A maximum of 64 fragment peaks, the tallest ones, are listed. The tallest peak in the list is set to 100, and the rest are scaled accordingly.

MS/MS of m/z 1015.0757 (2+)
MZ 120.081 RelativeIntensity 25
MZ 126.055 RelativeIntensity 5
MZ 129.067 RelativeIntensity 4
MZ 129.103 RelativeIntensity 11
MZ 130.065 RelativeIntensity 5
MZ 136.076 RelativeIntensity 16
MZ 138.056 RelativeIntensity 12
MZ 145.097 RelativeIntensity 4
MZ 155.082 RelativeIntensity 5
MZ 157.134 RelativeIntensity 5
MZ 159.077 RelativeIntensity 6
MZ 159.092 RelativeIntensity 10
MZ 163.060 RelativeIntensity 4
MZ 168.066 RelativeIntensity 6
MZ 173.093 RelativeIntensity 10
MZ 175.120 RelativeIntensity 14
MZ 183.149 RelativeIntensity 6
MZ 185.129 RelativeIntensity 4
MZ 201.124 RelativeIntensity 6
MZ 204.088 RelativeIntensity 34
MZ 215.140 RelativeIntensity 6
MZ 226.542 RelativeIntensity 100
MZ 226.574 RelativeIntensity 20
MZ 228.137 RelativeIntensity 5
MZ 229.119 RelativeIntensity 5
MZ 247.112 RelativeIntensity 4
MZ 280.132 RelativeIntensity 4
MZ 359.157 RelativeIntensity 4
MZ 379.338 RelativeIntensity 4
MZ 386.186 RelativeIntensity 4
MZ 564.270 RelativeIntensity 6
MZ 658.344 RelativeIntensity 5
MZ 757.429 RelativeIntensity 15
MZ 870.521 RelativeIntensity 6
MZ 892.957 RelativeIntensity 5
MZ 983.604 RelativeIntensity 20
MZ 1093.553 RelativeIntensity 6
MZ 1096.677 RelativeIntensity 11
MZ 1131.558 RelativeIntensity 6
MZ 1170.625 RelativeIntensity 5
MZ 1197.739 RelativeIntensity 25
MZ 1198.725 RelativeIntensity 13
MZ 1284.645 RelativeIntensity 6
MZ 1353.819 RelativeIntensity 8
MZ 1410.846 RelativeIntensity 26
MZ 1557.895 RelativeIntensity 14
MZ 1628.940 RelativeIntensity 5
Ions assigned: 1410.846 -> y14, 1197.739 -> y11, 120.081 -> imm F, 983.604 -> y9, 757.429 -> y7, 1557.895 -> y15, 175.120 -> y1, 1096.677 -> y10, 173.093 -> b2, 1353.819 -> y13, 870.521 -> y8, 155.082 -> b2-H2O, 1628.940 -> y16, 145.097 -> a2
Sequences that fit:
* TALDAFGGVTILINNAGILR, 99%
Modifications: none
Chemical formula: C91H153N25O27
Share of listed intensity explained: 35%
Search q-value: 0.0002
Precursor neutral mass: 2028.137 Da

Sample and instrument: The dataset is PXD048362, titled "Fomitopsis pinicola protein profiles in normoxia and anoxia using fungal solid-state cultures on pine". The sample was prepared from Fomitopsis pinicola. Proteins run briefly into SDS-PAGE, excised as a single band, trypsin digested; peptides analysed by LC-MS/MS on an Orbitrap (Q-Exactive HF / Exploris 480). Proteolytic enzyme: trypsin. For these measurements the instrument was Orbitrap Exploris 480.